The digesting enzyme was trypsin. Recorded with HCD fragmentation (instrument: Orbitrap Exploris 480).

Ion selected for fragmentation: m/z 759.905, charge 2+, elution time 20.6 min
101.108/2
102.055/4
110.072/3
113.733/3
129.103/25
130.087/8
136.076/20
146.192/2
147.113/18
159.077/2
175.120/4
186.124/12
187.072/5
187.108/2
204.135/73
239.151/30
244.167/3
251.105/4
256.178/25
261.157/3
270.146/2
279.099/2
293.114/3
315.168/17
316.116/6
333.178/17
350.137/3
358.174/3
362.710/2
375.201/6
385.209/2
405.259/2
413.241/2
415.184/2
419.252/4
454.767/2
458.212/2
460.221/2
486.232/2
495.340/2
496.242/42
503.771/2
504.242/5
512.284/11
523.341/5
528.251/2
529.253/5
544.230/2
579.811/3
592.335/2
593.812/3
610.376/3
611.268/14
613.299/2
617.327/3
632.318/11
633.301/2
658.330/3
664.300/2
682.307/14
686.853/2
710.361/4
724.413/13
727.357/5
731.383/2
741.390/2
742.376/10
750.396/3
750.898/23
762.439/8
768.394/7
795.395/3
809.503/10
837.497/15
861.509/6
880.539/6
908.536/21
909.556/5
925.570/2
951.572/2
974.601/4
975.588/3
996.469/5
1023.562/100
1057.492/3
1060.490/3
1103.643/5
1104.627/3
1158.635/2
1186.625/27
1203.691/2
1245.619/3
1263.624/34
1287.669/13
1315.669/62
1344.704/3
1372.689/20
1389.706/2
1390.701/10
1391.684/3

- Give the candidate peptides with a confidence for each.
  VRPGISNIADYEGK
ID confidence: very high

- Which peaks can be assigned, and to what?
  101.108	imm K
102.055	imm E
129.103	y1-H2O
130.087	y1-NH3
136.076	imm Y
147.113	y1
159.077	internal AD-CO
186.124	y2-H2O
187.072	internal AD
187.108	y2-NH3
204.135	y2
239.151	b2-NH3
251.105	internal DY-CO
256.178	b2
279.099	internal DY
293.114	internal YE
315.168	y3-H2O
333.178	y3
350.137	internal ADY
362.710	b7 2+
419.252	b8 2+
454.767	b9 2+
495.340	a5
496.242	y4
503.771	b10-NH3 2+
512.284	b10 2+
523.341	b5
593.812	b11 2+
611.268	y5
632.318	y12 2+
664.300	y6-H2O
682.307	y6
686.853	b13 2+
710.361	y13 2+
724.413	b7
750.898	precursor-H2O 2+
795.395	y7
809.503	a8
837.497	b8
880.539	a9
908.536	b9
996.469	y9
1023.562	b10
1158.635	a11
1186.625	b11
1245.619	y12-H2O
1263.624	y12
1287.669	a12
1315.669	b12
1344.704	a13
1372.689	b13

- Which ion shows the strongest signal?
  m/z 1023.562 corresponds to b10, i.e. the first 10 residues (VRPGISNIAD), charge 1+.

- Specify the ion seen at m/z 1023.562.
  The peak at m/z 1023.562 is assigned to b10, which represents the first 10 residues (VRPGISNIAD), charge 1+.

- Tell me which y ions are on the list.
  y1, y2, y3, y4, y5, y6, y7, y9, y12 and y13.